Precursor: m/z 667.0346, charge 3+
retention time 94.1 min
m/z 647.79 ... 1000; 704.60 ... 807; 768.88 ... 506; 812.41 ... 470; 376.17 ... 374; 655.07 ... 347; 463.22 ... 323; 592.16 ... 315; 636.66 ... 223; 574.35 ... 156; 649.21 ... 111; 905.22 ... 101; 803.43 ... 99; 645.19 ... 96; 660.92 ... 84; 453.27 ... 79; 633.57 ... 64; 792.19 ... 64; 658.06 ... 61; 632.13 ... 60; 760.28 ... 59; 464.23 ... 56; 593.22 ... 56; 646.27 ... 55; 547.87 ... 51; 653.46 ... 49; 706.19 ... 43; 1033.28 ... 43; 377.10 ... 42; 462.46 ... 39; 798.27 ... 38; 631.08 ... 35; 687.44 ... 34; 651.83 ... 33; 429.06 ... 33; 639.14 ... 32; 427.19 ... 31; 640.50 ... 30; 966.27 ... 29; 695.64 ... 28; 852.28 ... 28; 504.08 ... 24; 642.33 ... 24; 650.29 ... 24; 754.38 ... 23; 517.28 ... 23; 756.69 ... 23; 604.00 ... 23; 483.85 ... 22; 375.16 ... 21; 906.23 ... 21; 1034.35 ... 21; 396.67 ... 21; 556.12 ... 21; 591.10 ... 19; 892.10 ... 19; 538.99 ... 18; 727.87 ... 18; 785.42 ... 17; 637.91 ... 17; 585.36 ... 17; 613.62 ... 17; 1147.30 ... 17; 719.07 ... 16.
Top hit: (tmt)-DSNVFIQNFLESK(tmt)
Probability correct: 0.99
Could also be: none close
Modifications: a TMT 6/10/11-plex tag on the N-terminus and a TMT 6/10/11-plex tag on K13; Monoisotopic mass: 1998.0828 Da; Precursor mass error: -0.4 ppm; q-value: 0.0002; Taxon: Mus musculus
Matched peaks:
m/z 647.79 ... 1000 <b9++>; 704.60 ... 807 <b10++>; 768.88 ... 506 <b11++>; 812.41 ... 470 <b12++>; 376.17 ... 374 <y1+>; 655.07 ... 347 <unassigned>; 463.22 ... 323 <y2+>; 592.16 ... 315 <y3+>; 636.66 ... 223 <unassigned>; 574.35 ... 156 <b8++>; 649.21 ... 111 <unassigned>; 905.22 ... 101 <b6+>; 803.43 ... 99 <b12-H2O++>; 645.19 ... 96 <b4+>; 660.92 ... 84 <precursor-H2O+++>; 453.27 ... 79 <b6++>; 633.57 ... 64 <unassigned>; 792.19 ... 64 <b5+>; 658.06 ... 61 <unassigned>; 632.13 ... 60 <unassigned>; 760.28 ... 59 <unassigned>; 464.23 ... 56 <y2+ isotope>; 593.22 ... 56 <y3+ isotope>; 646.27 ... 55 <unassigned>; 547.87 ... 51 <y7++>; 653.46 ... 49 <unassigned>; 706.19 ... 43 <unassigned>; 1033.28 ... 43 <b7+>; 377.10 ... 42 <y1+ isotope>; 462.46 ... 39 <unassigned>; 798.27 ... 38 <unassigned>; 631.08 ... 35 <unassigned>; 687.44 ... 34 <unassigned>; 651.83 ... 33 <unassigned>; 429.06 ... 33 <unassigned>; 639.14 ... 32 <unassigned>; 427.19 ... 31 <unassigned>; 640.50 ... 30 <unassigned>; 966.27 ... 29 <y6+>; 695.64 ... 28 <unassigned>; 852.28 ... 28 <y5+>; 504.08 ... 24 <unassigned>; 642.33 ... 24 <unassigned>; 650.29 ... 24 <unassigned>; 754.38 ... 23 <unassigned>; 517.28 ... 23 <b7++>; 756.69 ... 23 <unassigned>; 604.00 ... 23 <unassigned>; 483.85 ... 22 <y6++>; 375.16 ... 21 <unassigned>; 906.23 ... 21 <b6+ isotope>; 1034.35 ... 21 <b7+ isotope>; 396.67 ... 21 <unassigned>; 556.12 ... 21 <unassigned>; 591.10 ... 19 <unassigned>; 892.10 ... 19 <unassigned>; 538.99 ... 18 <unassigned>; 727.87 ... 18 <unassigned>; 785.42 ... 17 <unassigned>; 637.91 ... 17 <unassigned>; 585.36 ... 17 <unassigned>; 613.62 ... 17 <unassigned>; 1147.30 ... 17 <unassigned>; 719.07 ... 16 <unassigned>.

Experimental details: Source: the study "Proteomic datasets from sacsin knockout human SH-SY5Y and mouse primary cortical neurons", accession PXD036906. The sample is from Mus musculus. Digestion enzyme: trypsin. Tandem mass spectra were obtained by CID. Fragments were measured at unit resolution, so match them within 0.5 m/z.